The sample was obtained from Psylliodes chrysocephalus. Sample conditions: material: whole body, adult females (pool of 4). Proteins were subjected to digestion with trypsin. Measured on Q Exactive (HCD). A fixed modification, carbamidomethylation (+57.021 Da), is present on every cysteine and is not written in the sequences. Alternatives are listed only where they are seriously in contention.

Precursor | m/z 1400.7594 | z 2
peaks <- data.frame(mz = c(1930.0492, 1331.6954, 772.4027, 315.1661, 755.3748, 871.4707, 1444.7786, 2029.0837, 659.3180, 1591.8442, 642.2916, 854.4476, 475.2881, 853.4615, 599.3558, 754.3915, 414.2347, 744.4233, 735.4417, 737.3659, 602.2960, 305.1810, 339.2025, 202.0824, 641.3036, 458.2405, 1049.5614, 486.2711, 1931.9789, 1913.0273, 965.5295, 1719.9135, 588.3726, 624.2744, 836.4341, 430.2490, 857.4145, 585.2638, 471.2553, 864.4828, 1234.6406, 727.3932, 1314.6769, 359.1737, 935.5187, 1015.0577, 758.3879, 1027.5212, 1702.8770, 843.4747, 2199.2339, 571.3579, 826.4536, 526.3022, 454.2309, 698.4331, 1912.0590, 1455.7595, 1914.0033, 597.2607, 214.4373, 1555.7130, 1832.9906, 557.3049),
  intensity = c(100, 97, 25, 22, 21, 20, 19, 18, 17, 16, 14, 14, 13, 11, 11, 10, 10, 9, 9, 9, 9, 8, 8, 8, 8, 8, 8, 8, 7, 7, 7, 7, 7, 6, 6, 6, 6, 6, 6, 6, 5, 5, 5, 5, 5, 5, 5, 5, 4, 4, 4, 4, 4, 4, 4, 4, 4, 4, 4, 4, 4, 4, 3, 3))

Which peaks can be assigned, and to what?
305.18 = y3+ | 475.29 = y5+ | 588.37 = y6+ | 735.44 = y7+ | 864.48 = y8+ | 935.52 = y9+ | 1049.56 = y10+ | 1234.64 = y12+ | 1331.70 = y13+ | 1444.78 = y14+ | 1591.84 = y15+ | 1719.91 = y16+ | 1832.99 = y17+ | 1930.05 = y18+ | 965.53 = y18++ | 1015.06 = y19++ | 2199.23 = y21+ | 202.08 = b2+ | 315.17 = b3+ | 414.23 = b4+ | 471.26 = b5+ | 602.30 = b6+ | 659.32 = b7+ | 772.40 = b8+ | 871.47 = b9+ | 1314.68 = y13-NH3+ | 1702.88 = y16-NH3+ | 1913.03 = y18-NH3+ | 454.23 = b5-NH3+ | 641.30 = b7-H2O+ | 642.29 = b7-NH3+ | 754.39 = b8-H2O+ | 755.37 = b8-NH3+ | 853.46 = b9-H2O+ | 854.45 = b9-NH3+ | 843.47 = a9+ | 339.20 = internal PLQ | 359.17 = internal GMGI | 486.27 = internal PLQF | 597.26 = internal PGQNAE | 599.36 = internal PLQFL

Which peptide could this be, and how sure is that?
SNLVGMGIVPLQFLPGQNAEFLGLTGK 0.99

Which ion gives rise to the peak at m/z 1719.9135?
m/z: 1719.9135 | Ion: y16+ | Description: the last 16 residues (QFLPGQNAEFLGLTGK), charge 1+